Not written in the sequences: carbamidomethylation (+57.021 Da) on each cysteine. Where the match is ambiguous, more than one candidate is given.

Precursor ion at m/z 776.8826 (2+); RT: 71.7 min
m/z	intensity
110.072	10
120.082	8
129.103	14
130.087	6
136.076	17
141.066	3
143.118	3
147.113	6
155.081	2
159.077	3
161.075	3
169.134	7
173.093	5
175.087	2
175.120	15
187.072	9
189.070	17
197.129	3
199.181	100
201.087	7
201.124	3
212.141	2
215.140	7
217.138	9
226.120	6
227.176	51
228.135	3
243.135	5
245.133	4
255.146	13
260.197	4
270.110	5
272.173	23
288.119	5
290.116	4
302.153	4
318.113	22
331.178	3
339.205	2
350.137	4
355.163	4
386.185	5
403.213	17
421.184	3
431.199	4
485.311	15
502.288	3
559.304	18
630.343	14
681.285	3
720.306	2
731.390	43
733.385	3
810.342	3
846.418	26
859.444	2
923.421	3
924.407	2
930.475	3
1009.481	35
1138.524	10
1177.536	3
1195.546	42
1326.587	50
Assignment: IIMGEYDTAGVMPR
ID confidence: 0.99
Also possible: n/a
Elemental formula: C67H109N17O21S2 | Error: +5.2 ppm | Intensity explained: 80% | Backbone bonds with an ion: 12 of 13 | Order not fixed by the main ion series: none
Ions assigned: 175.120 y1, 272.173 y2, 403.213 y3, 502.288 y4, 559.304 y5, 630.343 y6, 731.390 y7, 846.418 y8, 1009.481 y9, 1138.524 y10, 1195.546 y11, 1326.587 y12, 227.176 b2, 923.421 b8, 255.146 y2-NH3, 386.185 y3-NH3, 1177.536 y11-H2O, 199.181 a2, 155.081 int. TA-H2O, 159.077 int. GE-CO, 161.075 int. MG-CO, 173.093 int. TA, 187.072 int. GE, 189.070 int. MG, 217.138 int. IM-CO, 228.135 int. AGV, 245.133 int. IM, 270.110 int. DTA-H2O, 288.119 int. DTA, 302.153 int. IMG, 318.113 int. MGE, 350.137 int. GEY, 431.199 int. IMGE, 136.076 Imm-Y

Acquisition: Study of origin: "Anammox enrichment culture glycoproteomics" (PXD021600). Species in the dataset: Candidatus Kuenenia stuttgartensis and Candidatus Brocadia sapporoensis. Conditions of this sample: material: enrichment culture biomass. enzyme=trypsin. For these measurements the instrument was Q Exactive and fragmentation was done by HCD.